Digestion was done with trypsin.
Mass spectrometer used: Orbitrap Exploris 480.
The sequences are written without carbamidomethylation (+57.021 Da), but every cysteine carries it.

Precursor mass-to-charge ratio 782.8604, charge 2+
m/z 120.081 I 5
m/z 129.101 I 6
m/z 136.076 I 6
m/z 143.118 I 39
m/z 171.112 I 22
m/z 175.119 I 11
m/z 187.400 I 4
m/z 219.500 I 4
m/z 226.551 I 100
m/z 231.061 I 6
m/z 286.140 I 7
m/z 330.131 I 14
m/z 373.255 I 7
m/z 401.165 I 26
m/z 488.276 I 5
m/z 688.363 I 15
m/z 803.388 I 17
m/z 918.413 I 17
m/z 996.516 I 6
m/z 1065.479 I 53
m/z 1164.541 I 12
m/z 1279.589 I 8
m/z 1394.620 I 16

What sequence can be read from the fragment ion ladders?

The precursor has m/z 782.8604 and charge 2+, which gives a neutral mass of 1563.706 Da.

y series, C-terminal end first, starting from the mass of water plus a proton (19.018):
y1 175.119: +156.101 = R
y3 373.255: +198.136 = a mass that would fit V + V
y4 488.276: +115.021 = D
y6 688.363: +200.087 = maybe A + E; order not shown
y7 803.388: +115.025 = D
y8 918.413: +115.025 = D
y9 1065.479: +147.066 = F
y10 1164.541: +99.062 = V
Gap from the last y ion to MH+: 400.17 = a gap, not read here

The b ions, taken from the N-terminus, build up from a proton (1.007):
b2 171.112: +170.105 = maybe A + V, or G + L/I; order not shown
b3 286.140: +115.028 = D
b4 401.165: +115.025 = D

Combined: <gap 170.105>DDVFDD<gap 200.087>D<gap 198.136>R. These steps give only the mass of each gap.

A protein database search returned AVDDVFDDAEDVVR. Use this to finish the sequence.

170.105: AV, 170.106 by calculation
200.087: AE, 200.080 by calculation
198.136: VV, 198.137 by calculation
Calculated mass 1563.705 Da; observed 1563.706 Da.

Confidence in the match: firm
Matched peaks: 120.081 (immonium F); 143.118 (a2); 171.112 (b2); 175.119 (y1); 231.061 (int(DD)); 286.140 (b3); 330.131 (int(VDD)); 373.255 (y3); 401.165 (b4); 488.276 (y4); 688.363 (y6); 803.388 (y7); 918.413 (y8); 1065.479 (y9); 1164.541 (y10); 1279.589 (y11); 1394.620 (y12)